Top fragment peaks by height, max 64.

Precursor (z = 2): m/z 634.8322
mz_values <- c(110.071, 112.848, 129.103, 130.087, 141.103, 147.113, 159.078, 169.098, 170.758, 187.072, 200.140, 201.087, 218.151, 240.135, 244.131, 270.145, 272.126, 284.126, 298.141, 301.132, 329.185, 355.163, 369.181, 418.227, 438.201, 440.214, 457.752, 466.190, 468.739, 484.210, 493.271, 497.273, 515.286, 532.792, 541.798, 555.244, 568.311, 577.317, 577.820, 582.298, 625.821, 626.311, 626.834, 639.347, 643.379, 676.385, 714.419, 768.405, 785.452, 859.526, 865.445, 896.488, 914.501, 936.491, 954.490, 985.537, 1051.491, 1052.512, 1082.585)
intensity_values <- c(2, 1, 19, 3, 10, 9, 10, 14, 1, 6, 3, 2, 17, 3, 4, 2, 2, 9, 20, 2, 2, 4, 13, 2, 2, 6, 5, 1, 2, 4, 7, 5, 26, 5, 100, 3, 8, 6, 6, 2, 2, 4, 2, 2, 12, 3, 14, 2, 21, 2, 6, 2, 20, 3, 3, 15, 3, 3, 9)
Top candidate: APETTAAPSAGPAK
Match confidence: 90%
Modified residues: none
Formula: C54H89N15O20
Monoisotopic mass: 1267.6408 Da
Mass error: +7.1 ppm
Intensity explained: 21%
Cleavages seen: 4 of 13
Protein match: Protein HflK (hflK, A0A4P6HPJ5)
Location: 351-364
Observed mass: 1267.650 Da
Order taken from the database: A1-P2, T4-P12
Interpreted peaks: 129.10: y1-H2O, 130.09: y1-NH3, 141.10: a2, 147.11: y1, 169.10: b2, 200.14: y2-H2O, 218.15: y2, 270.15: a3, 298.14: b3, 625.82: precursor-H2O++, 954.49: y11-NH3

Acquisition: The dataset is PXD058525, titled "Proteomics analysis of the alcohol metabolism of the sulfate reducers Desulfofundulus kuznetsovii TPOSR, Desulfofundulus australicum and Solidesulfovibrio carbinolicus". Recorded for this sample: material: cells; genotype: wild type; treatment: electron donor: methanol; dose: 20 mM; medium: sulfate basal medium with cobalt and vitamin B12; time: mid-exponential phase. Digestion was done with trypsin. Instrument: Orbitrap Exploris 480; fragmentation: HCD.